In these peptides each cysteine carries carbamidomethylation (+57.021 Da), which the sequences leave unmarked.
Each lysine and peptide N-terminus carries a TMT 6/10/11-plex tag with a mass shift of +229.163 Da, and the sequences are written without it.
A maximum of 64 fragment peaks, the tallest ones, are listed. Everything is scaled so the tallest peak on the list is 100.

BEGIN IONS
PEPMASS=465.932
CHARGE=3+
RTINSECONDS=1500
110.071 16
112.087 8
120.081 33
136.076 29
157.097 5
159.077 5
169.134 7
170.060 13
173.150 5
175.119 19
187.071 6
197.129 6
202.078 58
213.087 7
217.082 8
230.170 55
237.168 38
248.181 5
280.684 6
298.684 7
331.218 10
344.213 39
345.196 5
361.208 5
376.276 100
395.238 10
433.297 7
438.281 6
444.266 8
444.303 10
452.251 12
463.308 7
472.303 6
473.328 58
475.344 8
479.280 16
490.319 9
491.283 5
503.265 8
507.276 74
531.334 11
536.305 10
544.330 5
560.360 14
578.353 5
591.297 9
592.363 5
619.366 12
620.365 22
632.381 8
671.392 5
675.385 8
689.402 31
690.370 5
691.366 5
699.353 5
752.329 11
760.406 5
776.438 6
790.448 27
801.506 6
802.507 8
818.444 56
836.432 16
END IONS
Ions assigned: 136.076 = Imm-Y, 217.082 = int(TD), 230.170 = cleaved tag, 237.168 = y2^2, 280.684 = y3^2, 344.213 = b1, 376.276 = y1, 473.328 = y2, 479.280 = a2, 507.276 = b2, 560.360 = y3, 592.363 = a3, 620.365 = b3, 675.385 = y4, 776.438 = y5, 836.432 = b5
What it could be:
1) NYLTDSPK: near certain
Modifications: only the fixed ones; Chemical formula: C57[13C]8H104N12[15N]2O19; Source protein: Bulb-type lectin domain-containing protein (EU348_09975, A0A411DMD8); Residues: 112-119; Measured neutral mass: 1394.774 Da; Residues the ladder does not order: none

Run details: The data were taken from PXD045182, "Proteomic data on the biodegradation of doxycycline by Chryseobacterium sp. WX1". This sample is of Chryseobacterium sp. P567 origin. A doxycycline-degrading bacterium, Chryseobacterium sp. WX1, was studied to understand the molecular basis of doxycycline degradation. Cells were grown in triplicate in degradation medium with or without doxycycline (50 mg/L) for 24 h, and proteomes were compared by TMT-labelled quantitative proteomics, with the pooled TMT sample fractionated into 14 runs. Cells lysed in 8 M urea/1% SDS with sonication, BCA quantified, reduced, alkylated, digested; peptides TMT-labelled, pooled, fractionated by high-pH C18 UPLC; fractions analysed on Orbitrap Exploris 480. Sample conditions: strain: WX1; material: cells; time: 24 h; medium: doxycycline degradation medium. Cleavage enzyme: trypsin. Instrument: Orbitrap Exploris 480; fragmentation: HCD.